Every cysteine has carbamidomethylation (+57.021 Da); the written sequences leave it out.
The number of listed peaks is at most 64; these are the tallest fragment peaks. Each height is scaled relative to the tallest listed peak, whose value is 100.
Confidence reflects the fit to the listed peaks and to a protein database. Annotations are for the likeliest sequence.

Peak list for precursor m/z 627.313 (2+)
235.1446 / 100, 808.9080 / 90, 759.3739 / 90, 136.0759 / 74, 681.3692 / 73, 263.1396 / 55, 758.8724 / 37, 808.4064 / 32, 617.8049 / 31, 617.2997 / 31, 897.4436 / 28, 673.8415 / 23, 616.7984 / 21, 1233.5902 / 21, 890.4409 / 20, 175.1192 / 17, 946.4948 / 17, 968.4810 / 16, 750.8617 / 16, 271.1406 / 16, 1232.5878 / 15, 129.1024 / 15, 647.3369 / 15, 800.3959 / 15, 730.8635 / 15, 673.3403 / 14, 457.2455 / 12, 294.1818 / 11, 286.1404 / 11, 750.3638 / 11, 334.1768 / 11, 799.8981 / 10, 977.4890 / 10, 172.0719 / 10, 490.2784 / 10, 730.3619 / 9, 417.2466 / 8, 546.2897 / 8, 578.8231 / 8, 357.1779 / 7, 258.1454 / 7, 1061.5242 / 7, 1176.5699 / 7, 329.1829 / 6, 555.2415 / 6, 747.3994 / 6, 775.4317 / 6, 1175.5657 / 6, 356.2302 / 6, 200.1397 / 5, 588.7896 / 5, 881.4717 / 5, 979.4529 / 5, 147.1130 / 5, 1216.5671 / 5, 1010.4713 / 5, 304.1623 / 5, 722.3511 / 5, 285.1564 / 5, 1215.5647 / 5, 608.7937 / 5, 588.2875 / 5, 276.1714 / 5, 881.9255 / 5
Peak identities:
  175.1192 y(1)
  681.3692 y(7)
  897.4436 y(9)
  968.4810 y(10)
  286.1404 b(3)
  357.1779 b(4)
  555.2415 b(6)-H2O
  258.1454 a(3)
  329.1829 a(4)
Peptide call: N[Deamidated]GLASEPGPTGPR
Match probability: 50%
Measured neutral mass: 1252.611 Da

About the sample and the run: Derived from Cricetulus griseus. The sample: strain: CHO-K1GS (non-antibody producing); material: cell pellet; medium: CD FortiCHO with 4 mM L-glutamine; treatment: cycloheximide before harvest; dose: 100 µg/ml for 5 min; time: 96 h (exponential phase). Protein digestion was performed with trypsin. MS instrument: Orbitrap Eclipse | fragmentation: HCD.